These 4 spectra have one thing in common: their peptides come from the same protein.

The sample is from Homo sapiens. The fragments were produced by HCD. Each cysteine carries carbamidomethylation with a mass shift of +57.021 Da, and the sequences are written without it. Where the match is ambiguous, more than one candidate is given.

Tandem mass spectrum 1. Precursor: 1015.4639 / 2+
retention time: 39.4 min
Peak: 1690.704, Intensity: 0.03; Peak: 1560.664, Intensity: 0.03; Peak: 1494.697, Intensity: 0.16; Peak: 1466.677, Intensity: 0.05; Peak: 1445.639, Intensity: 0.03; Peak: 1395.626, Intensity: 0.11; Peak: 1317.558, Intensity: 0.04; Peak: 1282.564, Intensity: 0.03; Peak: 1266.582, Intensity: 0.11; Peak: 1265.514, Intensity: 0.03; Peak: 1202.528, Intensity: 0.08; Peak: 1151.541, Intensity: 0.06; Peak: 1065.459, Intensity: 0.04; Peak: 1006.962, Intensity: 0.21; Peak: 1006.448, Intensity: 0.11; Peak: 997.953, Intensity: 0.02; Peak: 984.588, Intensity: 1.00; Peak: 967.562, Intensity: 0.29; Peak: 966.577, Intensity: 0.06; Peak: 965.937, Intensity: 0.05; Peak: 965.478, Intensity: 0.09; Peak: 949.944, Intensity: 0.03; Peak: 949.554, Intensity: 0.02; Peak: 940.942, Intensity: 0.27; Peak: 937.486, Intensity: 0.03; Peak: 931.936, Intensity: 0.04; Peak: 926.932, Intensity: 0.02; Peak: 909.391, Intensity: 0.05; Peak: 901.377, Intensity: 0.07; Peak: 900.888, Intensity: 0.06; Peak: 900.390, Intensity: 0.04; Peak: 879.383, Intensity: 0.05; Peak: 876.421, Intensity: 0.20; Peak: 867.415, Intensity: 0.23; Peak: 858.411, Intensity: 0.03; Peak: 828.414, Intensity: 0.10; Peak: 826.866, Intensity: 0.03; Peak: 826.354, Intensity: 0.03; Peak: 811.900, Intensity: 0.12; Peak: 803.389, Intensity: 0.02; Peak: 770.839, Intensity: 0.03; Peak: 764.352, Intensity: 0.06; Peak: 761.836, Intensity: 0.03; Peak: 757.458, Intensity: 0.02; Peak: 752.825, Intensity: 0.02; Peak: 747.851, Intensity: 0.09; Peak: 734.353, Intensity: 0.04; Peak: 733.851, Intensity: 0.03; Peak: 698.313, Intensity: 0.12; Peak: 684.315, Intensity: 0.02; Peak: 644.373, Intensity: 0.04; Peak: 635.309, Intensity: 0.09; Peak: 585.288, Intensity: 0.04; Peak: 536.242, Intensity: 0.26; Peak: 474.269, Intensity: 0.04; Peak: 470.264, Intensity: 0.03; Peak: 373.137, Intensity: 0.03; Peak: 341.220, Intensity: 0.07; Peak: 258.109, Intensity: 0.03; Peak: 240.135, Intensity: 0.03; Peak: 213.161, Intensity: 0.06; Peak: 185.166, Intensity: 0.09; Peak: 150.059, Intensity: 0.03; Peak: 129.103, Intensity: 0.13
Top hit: VLQEDKDHWDEVKEEM 0.99
Fragment annotation: y1 = 150.059 | a2 = 185.166 | b2 = 213.161 | int QE = 258.109 | b3 = 341.220 | int QED = 373.137 | b4 = 470.264 | y4 = 536.242 | b5 = 585.288 | y5 = 635.309 | b11^2+ = 698.313 | b12^2+ = 747.851 | y6 = 764.352 | b13-17^2+ = 803.389 | b13^2+ = 811.900 | b7 = 828.414 | b14-18^2+ = 867.415 | b14^2+ = 876.421 | y7 = 879.383 | y14-18^2+ = 900.390 | y14-17^2+ = 900.888 | y14^2+ = 909.391 | b15-18^2+ = 931.936 | b15^2+ = 940.942 | b8 = 965.478 | y15^2+ = 965.937 | parent-17^2+ = 1006.962 | y8 = 1065.459 | b9 = 1151.541 | y9 = 1202.528 | b10 = 1266.582 | y10 = 1317.558 | b11 = 1395.626 | y11 = 1445.639 | b12 = 1494.697 | y12 = 1560.664

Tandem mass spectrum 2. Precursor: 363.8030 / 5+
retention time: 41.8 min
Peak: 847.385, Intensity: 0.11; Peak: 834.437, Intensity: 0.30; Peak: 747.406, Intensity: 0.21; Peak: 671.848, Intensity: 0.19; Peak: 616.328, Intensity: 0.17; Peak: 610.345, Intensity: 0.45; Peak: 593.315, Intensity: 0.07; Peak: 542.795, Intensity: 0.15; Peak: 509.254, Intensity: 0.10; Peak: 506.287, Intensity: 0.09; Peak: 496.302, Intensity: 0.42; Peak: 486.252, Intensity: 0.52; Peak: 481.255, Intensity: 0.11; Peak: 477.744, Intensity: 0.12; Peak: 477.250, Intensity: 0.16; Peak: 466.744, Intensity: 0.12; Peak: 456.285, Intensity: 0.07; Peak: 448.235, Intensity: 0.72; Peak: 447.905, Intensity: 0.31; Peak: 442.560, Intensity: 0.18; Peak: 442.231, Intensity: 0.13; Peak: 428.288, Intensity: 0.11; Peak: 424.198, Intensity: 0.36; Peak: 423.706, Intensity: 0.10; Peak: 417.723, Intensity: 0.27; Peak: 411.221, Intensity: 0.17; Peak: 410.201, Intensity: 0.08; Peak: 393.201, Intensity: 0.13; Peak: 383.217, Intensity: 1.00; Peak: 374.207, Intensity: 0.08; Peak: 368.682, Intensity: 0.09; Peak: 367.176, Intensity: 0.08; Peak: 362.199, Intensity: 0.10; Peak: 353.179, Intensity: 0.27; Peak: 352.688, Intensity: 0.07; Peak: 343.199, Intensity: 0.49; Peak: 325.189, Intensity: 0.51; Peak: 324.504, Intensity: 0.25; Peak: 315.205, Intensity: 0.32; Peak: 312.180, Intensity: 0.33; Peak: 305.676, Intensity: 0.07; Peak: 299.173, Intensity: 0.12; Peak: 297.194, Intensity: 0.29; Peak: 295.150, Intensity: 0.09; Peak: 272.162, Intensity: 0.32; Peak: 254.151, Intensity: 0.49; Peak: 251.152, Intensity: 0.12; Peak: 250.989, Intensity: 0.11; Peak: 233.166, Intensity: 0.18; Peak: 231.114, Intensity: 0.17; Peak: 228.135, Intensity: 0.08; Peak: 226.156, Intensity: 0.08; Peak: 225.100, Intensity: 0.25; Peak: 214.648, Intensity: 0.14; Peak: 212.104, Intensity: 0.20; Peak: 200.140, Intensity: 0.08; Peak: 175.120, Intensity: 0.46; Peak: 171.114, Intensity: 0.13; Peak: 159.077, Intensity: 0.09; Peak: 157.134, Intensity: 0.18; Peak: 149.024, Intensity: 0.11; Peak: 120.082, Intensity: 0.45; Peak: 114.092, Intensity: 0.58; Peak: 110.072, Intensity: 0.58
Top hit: IGTAIQFLHSHNIAHR 0.99
Fragment annotation: imm(H) = 110.072 | imm(F) = 120.082 | int GT = 159.077 | b2 = 171.114 | y1 = 175.120 | int NI-28 = 200.140 | int HS = 225.100 | int NI = 228.135 | int LH = 251.152 | b3-18 = 254.151 | b3 = 272.162 | y2-17 = 295.150 | int NIA = 299.173 | y5^2+ = 305.676 | y2 = 312.180 | a4 = 315.205 | y8^3+ = 324.504 | b4-18 = 325.189 | b4 = 343.199 | y9^3+ = 362.199 | y6^2+ = 374.207 | y3 = 383.217 | y10^3+ = 411.221 | y7^2+ = 417.723 | a5 = 428.288 | b5 = 456.285 | y8-18^2+ = 477.250 | y8-17^2+ = 477.744 | y8^2+ = 486.252 | y4 = 496.302 | y9^2+ = 542.795 | y5-17 = 593.315 | y5 = 610.345 | y10^2+ = 616.328 | y11-17^2+ = 671.848 | y6 = 747.406 | y7 = 834.437

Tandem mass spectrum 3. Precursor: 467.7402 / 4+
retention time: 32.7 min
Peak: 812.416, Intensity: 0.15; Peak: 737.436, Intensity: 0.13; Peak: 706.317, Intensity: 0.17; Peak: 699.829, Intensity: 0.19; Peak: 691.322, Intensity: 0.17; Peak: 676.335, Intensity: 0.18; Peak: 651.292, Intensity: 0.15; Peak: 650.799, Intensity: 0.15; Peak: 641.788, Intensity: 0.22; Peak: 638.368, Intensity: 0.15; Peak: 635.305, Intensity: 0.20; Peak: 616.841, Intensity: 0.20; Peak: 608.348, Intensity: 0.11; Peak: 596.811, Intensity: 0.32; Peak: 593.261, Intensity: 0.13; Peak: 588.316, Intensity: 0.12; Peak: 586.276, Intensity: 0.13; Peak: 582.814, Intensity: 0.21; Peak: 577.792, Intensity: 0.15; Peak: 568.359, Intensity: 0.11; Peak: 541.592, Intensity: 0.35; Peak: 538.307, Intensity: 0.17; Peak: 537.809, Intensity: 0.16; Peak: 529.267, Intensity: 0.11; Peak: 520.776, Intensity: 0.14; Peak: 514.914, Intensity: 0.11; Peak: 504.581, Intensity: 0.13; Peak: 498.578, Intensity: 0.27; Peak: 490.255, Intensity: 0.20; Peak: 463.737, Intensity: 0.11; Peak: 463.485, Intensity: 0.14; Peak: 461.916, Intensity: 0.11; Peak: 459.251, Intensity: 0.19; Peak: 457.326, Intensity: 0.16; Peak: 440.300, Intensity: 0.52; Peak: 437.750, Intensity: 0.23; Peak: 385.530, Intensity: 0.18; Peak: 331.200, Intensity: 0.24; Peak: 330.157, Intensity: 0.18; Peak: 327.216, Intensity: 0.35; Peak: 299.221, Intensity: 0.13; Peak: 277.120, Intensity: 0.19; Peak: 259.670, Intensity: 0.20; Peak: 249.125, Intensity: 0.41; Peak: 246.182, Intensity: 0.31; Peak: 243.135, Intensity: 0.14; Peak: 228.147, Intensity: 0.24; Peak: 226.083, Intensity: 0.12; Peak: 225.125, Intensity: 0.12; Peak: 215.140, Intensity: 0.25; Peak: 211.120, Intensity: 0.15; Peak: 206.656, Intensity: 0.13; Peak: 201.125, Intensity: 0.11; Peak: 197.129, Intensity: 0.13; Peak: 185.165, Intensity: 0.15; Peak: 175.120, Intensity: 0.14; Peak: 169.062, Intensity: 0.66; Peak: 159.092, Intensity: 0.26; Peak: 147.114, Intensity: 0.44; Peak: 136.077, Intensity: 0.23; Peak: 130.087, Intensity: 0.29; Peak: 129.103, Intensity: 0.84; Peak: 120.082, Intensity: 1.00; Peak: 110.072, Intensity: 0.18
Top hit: ARVLQEDKDHWDEVK 0.99
Fragment annotation: imm(H) = 110.072 | y1-18 = 129.103 | y1-17 = 130.087 | y1 = 147.114 | imm(W) = 159.092 | b2-17 = 211.120 | b2 = 228.147 | y2 = 246.182 | a3 = 299.221 | b3 = 327.216 | y5-17^2+ = 330.157 | b4 = 440.300 | parent-17^4+ = 463.485 | parent-17^4+ 13C = 463.737 | y4 = 490.255 | b12^3+ = 498.578 | b13^3+ = 541.592 | b5 = 568.359 | y9^2+ = 586.276 | b10^2+ = 596.811 | y10-18^2+ = 641.788 | y10^2+ = 650.799 | y5 = 676.335 | y11-17^2+ = 706.317

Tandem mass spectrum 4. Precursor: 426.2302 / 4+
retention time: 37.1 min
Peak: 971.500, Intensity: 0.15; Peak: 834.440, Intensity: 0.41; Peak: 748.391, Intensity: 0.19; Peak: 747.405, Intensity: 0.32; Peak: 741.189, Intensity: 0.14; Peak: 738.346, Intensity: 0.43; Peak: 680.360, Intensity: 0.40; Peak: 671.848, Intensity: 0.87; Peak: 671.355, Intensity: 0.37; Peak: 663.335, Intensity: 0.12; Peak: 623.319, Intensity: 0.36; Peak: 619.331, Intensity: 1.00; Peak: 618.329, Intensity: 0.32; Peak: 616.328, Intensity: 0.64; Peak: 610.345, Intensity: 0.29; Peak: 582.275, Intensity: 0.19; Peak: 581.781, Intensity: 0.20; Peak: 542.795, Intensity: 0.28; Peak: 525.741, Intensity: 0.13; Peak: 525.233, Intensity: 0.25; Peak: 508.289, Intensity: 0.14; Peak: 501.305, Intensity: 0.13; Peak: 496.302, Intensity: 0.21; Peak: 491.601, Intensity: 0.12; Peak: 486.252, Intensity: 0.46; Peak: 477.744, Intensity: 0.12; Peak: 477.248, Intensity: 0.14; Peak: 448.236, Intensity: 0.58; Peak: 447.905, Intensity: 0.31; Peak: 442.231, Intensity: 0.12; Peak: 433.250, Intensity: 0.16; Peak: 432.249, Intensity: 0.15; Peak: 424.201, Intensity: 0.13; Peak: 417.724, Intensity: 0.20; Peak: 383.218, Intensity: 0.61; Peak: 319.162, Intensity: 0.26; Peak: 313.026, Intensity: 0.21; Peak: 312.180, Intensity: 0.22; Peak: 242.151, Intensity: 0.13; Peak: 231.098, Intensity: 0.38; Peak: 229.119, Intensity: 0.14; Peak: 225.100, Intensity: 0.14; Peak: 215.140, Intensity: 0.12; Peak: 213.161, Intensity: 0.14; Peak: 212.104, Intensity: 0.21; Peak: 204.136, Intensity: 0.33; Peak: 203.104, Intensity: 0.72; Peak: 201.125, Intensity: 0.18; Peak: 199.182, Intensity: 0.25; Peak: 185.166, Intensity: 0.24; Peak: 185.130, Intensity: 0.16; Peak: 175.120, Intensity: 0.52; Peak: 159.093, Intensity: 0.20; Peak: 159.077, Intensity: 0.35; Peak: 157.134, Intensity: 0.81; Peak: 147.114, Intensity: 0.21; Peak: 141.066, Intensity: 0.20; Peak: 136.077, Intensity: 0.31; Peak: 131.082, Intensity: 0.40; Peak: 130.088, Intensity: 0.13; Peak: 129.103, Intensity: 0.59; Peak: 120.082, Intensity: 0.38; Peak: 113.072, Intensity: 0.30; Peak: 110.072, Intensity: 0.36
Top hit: GTAIQFLHSHNIAHR 0.99
Fragment annotation: imm(H) = 110.072 | imm(F) = 120.082 | a2 = 131.082 | b2-18 = 141.066 | int AI-28 = 157.134 | b2 = 159.077 | y1 = 175.120 | int AI = 185.130 | b3-18 = 212.104 | int HS = 225.100 | int IQ = 242.151 | y2 = 312.180 | y3 = 383.218 | y7^2+ = 417.724 | y8-18^2+ = 477.248 | y8-17^2+ = 477.744 | y8^2+ = 486.252 | y12^3+ = 491.601 | y4 = 496.302 | y9^2+ = 542.795 | y5 = 610.345 | y10^2+ = 616.328 | b6 = 618.329 | y11-18^2+ = 671.355 | y11-17^2+ = 671.848 | y11^2+ = 680.360 | y6 = 747.405 | y7 = 834.440 | y8 = 971.500

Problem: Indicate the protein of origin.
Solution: MAP kinase-activated protein kinase 3 (MAPKAPK3, Q16644).

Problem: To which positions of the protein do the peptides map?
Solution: IGTAIQFLHSHNIAHR (150-165), GTAIQFLHSHNIAHR (151-165), ARVLQEDKDHWDEVK (318-332), VLQEDKDHWDEVKEEM (320-335).

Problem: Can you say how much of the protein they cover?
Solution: 34/382 residues (9%).